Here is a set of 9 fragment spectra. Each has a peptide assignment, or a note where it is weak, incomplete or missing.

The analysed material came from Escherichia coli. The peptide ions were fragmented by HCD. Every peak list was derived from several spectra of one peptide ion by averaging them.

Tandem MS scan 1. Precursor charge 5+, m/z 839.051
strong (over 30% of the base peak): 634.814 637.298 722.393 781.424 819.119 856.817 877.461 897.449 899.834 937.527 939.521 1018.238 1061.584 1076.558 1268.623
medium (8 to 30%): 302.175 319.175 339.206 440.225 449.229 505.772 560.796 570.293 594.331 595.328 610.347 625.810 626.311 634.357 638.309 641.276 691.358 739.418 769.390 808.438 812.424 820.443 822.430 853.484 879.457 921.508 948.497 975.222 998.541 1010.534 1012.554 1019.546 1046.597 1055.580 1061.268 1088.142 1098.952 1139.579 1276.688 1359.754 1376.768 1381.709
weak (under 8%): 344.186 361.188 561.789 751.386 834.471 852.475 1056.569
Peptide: TTNTHTLQIEEILELLPHRFPFLLVDRVLDFEEGR - 0.90
Share of listed intensity explained: 53% | Residues the ladder does not order: T1-L7, P17-D26, R27-D30, F31-E32, E33-R35
Peaks accounted for: 361.188 y3 | 637.298 y5 | 560.796 y9++ | 781.424 y19+++ | 819.119 y20+++ | 856.817 y21+++ | 899.834 y22+++ | 937.527 y23+++ | 975.222 y24+++ | 1018.238 y25+++ | 1098.952 y27+++ | 769.390 b7 | 897.449 b8 | 449.229 b8++ | 1010.534 b9 | 505.772 b9++ | 1139.579 b10 | 570.293 b10++ | 1268.623 b11 | 634.814 b11++ | 1381.709 b12 | 691.358 b12++ | 812.424 b14++ | 751.386 b7-H2O | 440.225 b8-H2O++ | 625.810 b11-H2O++ | 626.311 b11-H2O++ M+1 | 638.309 y5 M+1

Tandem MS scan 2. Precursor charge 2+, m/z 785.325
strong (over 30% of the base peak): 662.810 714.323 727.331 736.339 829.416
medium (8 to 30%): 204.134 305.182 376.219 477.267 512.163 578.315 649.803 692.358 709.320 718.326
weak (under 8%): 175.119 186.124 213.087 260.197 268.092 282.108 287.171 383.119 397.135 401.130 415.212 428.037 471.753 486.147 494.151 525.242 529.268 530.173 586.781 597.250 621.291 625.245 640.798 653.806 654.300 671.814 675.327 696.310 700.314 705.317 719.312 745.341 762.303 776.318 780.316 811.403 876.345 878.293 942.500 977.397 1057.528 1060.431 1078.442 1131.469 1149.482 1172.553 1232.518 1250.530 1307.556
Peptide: [Acetyl]-STS[Phospho]DDIHNTTATGK - 0.85; [Acetyl]-ST[Phospho]SDDIHNTTATGK - 0.10
Share of listed intensity explained: 43% | Residues the ladder does not order: S1-S3, G13-K14
Peaks accounted for for the leading candidate: 204.134 y2 | 305.182 y3 | 376.219 y4 | 477.267 y5 | 578.315 y6 | 692.358 y7 | 829.416 y8 | 415.212 y8++ | 942.500 y9 | 471.753 y9++ | 1057.528 y10 | 529.268 y10++ | 1172.553 y11 | 586.781 y11++ | 878.293 b7 | 186.124 y2-H2O | 287.171 y3-H2O | 675.327 y7-NH3 | 811.403 y8-H2O | 621.291 y12-H3PO4++ | 671.814 y13-H3PO4++ | 213.087 b2-H2O | 530.173 b5-H3PO4 | 780.316 b7-H3PO4 | 736.339 precursor-H3PO4++ | 776.318 precursor-H2O++

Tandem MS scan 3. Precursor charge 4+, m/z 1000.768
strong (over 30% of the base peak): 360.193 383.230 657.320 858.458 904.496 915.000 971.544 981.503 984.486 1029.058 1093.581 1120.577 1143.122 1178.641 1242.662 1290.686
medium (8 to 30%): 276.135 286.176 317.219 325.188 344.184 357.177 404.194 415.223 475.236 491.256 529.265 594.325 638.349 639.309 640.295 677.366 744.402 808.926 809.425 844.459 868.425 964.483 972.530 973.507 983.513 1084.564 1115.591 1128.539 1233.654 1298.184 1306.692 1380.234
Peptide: TALENQPNLM[Oxidation]IFQQAVEDLIVENDRVVGAVTQMGLK - 0.99
Share of listed intensity explained: 70% | Residues the ladder does not order: T1-L3, P7-N8, N23-V27, G28-V30, T31-M33, G34-K36
Peaks accounted for: 317.219 y3 | 677.366 y6 | 904.496 y9 | 744.402 y14++ | 808.926 y15++ | 858.458 y16++ | 915.000 y17++ | 971.544 y18++ | 1029.058 y19++ | 1093.581 y20++ | 1143.122 y21++ | 1178.641 y22++ | 1242.662 y23++ | 1306.692 y24++ | 1380.234 y25++ | 286.176 b3 | 415.223 b4 | 529.265 b5 | 657.320 b6 | 868.425 b8 | 981.503 b9 | 1128.539 b10 | 1084.564 y20-H2O++ | 1233.654 y23-H2O++ | 1298.184 y24-NH3++ | 639.309 b6-H2O | 640.295 b6-NH3 | 964.483 b9-NH3 | 276.135 internal FQ | 325.188 internal PNL | 357.177 internal LEN | 404.194 internal FQQ | 475.236 internal FQQA | 809.425 y15++ M+1

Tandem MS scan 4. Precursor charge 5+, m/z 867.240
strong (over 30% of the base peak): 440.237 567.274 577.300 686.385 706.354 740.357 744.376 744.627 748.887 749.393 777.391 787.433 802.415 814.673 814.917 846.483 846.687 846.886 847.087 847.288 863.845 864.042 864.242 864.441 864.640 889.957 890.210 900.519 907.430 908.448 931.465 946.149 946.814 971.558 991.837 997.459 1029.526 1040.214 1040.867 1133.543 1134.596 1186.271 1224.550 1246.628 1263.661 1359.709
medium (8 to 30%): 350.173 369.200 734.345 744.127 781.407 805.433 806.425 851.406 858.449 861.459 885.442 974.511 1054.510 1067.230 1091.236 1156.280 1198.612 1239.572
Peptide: SRGIYEAPGMALLHIAYERLLTGIHNEDTIEQYHAHGR - 0.90
Share of listed intensity explained: 39% | Residues the ladder does not order: S1-E6, P8-G9, M10-A11, A16-I30, E31-Q32, Y33-H34, H36-R38
Peaks accounted for: 369.200 y3 | 440.237 y4 | 740.357 y6 | 997.459 y8 | 908.448 y23+++ | 946.149 y24+++ | 991.837 y25+++ | 1029.526 y26+++ | 1067.230 y27+++ | 706.354 b6 | 777.391 b7 | 931.465 b9 | 1133.543 b11 | 567.274 b11++ | 1246.628 b12 | 1359.709 b13 | 748.887 b14++ | 805.433 b15++ | 749.393 a7 | 863.845 precursor-NH3^5 | 864.042 precursor-NH3^5 M+1 | 864.242 precursor-NH3^5 M+2 | 864.441 precursor-NH3^5 M+3

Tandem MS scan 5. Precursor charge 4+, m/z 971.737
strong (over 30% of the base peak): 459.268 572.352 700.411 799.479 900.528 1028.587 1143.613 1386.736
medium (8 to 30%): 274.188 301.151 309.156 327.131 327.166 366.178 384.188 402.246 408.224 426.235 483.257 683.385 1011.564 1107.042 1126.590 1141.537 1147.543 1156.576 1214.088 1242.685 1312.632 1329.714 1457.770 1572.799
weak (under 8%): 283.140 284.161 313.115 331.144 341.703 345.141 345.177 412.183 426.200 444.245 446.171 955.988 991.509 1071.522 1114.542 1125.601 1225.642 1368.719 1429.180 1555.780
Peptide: TPTTVN[Deamidated]GGTVHFKGEVVNAAC[Carbamidomethyl]AVDAGSVDQTVQLGQVR - 0.75; TPTTVNGGTVHFKGEVVN[Deamidated]AAC[Carbamidomethyl]AVDAGSVDQTVQLGQVR - 0.15
Peaks accounted for for the leading candidate: 274.188 y2 | 402.246 y3 | 459.268 y4 | 572.352 y5 | 700.411 y6 | 799.479 y7 | 900.528 y8 | 1028.587 y9 | 1143.613 y10 | 1242.685 y11 | 1329.714 y12 | 1386.736 y13 | 1457.770 y14 | 1572.799 y15 | 955.988 b19++ | 991.509 b20++ | 1071.522 b21++ | 1107.042 b22++ | 1156.576 b23++ | 1214.088 b24++ | 683.385 y6-NH3 | 1011.564 y9-NH3 | 1125.601 y10-H2O | 1126.590 y10-NH3 | 1368.719 y13-H2O | 1555.780 y15-NH3 | 1312.632 b27-H2O++ | 327.131 internal DQT-H2O | 331.144 internal C[Carbamidomethyl]AV | 345.141 internal DQT | 446.171 internal C[Carbamidomethyl]AVD

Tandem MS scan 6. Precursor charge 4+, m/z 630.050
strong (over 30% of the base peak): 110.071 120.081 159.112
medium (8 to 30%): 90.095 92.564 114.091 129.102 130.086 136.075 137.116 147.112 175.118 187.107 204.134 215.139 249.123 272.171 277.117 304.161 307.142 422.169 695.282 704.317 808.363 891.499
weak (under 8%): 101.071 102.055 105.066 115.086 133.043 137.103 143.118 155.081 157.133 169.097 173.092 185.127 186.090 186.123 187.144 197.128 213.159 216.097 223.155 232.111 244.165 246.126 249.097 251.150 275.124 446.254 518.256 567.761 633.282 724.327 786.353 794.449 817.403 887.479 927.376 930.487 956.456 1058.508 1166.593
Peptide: SVFELTQQHHHDHLIC[Carbamidomethyl]LDCGK - 0.90
Share of listed intensity explained: 62% | Residues the ladder does not order: S1-V2, F3-H9, H10-D12, H13-L14, C16-L17
Peaks accounted for: 147.112 y1 | 204.134 y2 | 307.142 y3 | 422.169 y4 | 695.282 y6 | 808.363 y7 | 1058.508 y9 | 724.327 y12++ | 187.107 b2 | 129.102 y1-H2O | 130.086 y1-NH3 | 186.123 y2-H2O | 169.097 b2-H2O | 159.112 a2 | 187.144 internal LT-CO | 197.128 internal LT-H2O | 215.139 internal LT | 223.155 internal HL-CO | 249.123 internal FE-CO | 251.150 internal HL | 275.124 internal HH | 277.117 internal FE | 101.071 immonium Q | 102.055 immonium E | 110.071 immonium H | 120.081 immonium F | 133.043 immonium C(cam)

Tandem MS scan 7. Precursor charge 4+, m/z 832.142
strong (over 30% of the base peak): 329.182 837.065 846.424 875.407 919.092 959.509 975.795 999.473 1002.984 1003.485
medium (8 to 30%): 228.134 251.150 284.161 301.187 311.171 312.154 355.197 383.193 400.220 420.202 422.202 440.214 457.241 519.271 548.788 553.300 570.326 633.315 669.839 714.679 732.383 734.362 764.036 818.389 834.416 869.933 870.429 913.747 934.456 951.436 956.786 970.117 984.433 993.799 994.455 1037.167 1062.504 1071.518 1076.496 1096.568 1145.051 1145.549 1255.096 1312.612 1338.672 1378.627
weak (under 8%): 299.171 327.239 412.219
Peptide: TN[Deamidated]LAGLMDGYFHHEASIEGGQHLNVNVMNR - 0.99
Share of listed intensity explained: 75% | Residues the ladder does not order: T1-N2, G9-Y10, S16-I17, G19-Q21, M28-R30
Peaks accounted for: 420.202 y3 | 519.271 y4 | 633.315 y5 | 732.383 y6 | 846.424 y7 | 959.509 y8 | 1096.568 y9 | 548.788 y9++ | 1338.672 y12 | 669.839 y12++ | 734.362 y13++ | 834.416 y15++ | 869.933 y16++ | 934.456 y17++ | 1002.984 y18++ | 1071.518 y19++ | 714.679 y19+++ | 1145.051 y20++ | 1255.096 y22++ | 837.065 y22+++ | 1312.612 y23++ | 875.407 y23+++ | 919.092 y24+++ | 956.786 y25+++ | 975.795 y26+++ | 999.473 y27+++ | 1037.167 y28+++ | 994.455 b18++ | 1062.504 y19-H2O++ | 312.154 b3-H2O | 383.193 b4-H2O | 440.214 b5-H2O | 553.300 b6-H2O | 228.134 internal LN | 251.150 internal HL | 870.429 y16++ M+1 | 1003.485 y18++ M+1 | 1145.549 y20++ M+1

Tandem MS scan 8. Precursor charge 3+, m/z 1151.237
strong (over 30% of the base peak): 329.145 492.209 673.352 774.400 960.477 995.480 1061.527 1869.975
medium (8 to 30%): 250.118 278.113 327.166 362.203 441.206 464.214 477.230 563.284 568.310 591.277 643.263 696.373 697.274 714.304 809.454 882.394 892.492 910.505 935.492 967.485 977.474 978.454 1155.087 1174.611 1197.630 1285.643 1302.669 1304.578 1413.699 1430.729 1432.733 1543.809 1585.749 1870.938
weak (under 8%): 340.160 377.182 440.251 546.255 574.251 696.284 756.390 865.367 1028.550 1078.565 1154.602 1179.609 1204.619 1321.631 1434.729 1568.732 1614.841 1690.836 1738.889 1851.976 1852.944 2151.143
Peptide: SVAN[Deamidated]SQDIDLVVN[Deamidated]AN[Deamidated]AVAYNSSDVKDITADVLK - 0.45; SVAN[Deamidated]SQDIDLVVNAN[Deamidated]AVAYN[Deamidated]SSDVKDITADVLK - 0.05; SVAN[Deamidated]SQDIDLVVN[Deamidated]ANAVAYN[Deamidated]SSDVKDITADVLK - 0.05; another sequence or form - 0.45
Peaks accounted for for the leading candidate: 1738.889 y16 | 1155.087 y22++ | 1204.619 y23++ | 1432.733 y27++ | 910.505 y17-H2O++

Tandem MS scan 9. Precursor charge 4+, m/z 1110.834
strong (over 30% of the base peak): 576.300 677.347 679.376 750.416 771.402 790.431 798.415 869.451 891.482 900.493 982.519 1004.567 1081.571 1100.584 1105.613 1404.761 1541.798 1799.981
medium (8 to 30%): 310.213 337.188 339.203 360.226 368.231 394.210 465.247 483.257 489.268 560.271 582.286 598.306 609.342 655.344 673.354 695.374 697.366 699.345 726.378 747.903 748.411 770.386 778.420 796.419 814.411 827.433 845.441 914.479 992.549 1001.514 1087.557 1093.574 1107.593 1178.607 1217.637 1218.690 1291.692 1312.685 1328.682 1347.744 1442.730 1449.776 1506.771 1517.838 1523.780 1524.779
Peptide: TQTTQLATGGQQLN[Deamidated]VPGISGPVAAYSVPANIGELTLTLTSEVNK - 0.80; TQTTQLATGGQQLNVPGISGPVAAYSVPAN[Deamidated]IGELTLTLTSEVNK - 0.10
Peaks accounted for for the leading candidate: 360.226 y3 | 489.268 y4 | 576.300 y5 | 677.347 y6 | 790.431 y7 | 891.482 y8 | 1004.567 y9 | 1105.613 y10 | 1218.690 y11 | 1347.744 y12 | 1404.761 y13 | 1517.838 y14 | 1799.981 y17 | 900.493 y17++ | 1449.776 y29++ | 560.271 b5 | 673.354 b6 | 845.441 b8 | 1328.682 b13 | 750.416 y14-H2O++ | 655.344 b6-H2O | 726.378 b7-H2O | 827.433 b8-H2O | 1524.779 b15-H2O | 339.203 internal PVAA | 582.286 internal PANIGE